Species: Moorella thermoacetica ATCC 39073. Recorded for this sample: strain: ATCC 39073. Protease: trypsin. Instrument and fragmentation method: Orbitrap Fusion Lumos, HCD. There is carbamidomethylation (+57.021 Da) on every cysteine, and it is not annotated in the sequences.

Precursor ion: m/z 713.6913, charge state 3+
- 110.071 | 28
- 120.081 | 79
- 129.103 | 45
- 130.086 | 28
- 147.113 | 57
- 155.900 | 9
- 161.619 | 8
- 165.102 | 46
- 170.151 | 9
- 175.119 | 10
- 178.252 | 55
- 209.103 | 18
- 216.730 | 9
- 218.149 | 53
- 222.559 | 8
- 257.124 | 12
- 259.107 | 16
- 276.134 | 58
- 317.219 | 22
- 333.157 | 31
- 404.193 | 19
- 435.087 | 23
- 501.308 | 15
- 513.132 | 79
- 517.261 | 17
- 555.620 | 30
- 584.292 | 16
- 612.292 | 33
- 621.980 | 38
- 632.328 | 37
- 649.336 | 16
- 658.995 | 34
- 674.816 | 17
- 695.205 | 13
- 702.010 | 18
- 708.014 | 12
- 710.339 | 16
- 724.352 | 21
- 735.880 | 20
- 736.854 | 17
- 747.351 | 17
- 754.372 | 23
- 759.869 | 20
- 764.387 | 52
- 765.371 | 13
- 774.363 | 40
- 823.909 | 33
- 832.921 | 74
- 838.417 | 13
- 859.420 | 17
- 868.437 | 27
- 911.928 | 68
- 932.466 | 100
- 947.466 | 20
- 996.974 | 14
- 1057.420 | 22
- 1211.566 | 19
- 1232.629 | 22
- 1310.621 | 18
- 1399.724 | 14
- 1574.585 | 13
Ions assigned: 110.071 is imm H, 120.081 is imm F, 129.103 is y1-H2O, 130.086 is y1-NH3, 147.113 is y1, 209.103 is int. AH, 218.149 is y2, 257.124 is int. QGA, 259.107 is b2-NH3, 276.134 is b2, 317.219 is y3, 333.157 is b3, 404.193 is b4, 584.292 is a6, 612.292 is b6, 621.980 is y20^3, 632.328 is y6, 708.014 is p-NH3^3, 735.880 is y15^2, 747.351 is y7, 754.372 is b16^2, 764.387 is y16^2, 774.363 is b17-NH3^2, 823.909 is y17-H2O^2, 832.921 is y17^2, 859.420 is y18-H2O^2, 868.437 is y18^2, 911.928 is b19^2, 932.466 is y20^2, 996.974 is b21^2, 1399.724 is y14
Possible identities:
* FQGAAHGAGAGTRPIN[+0.9840]GEEVAK (firm)
Theoretical neutral mass: 2138.0505 Da; Mass error: +0.7 ppm; Explained intensity: 64%; Backbone bonds with an ion: 12 of 21; Taxon: Moorella thermoacetica; Precursor neutral mass: 2138.052 Da; Stretches of unproven order: F1-Q2, G9-I15, G17-E19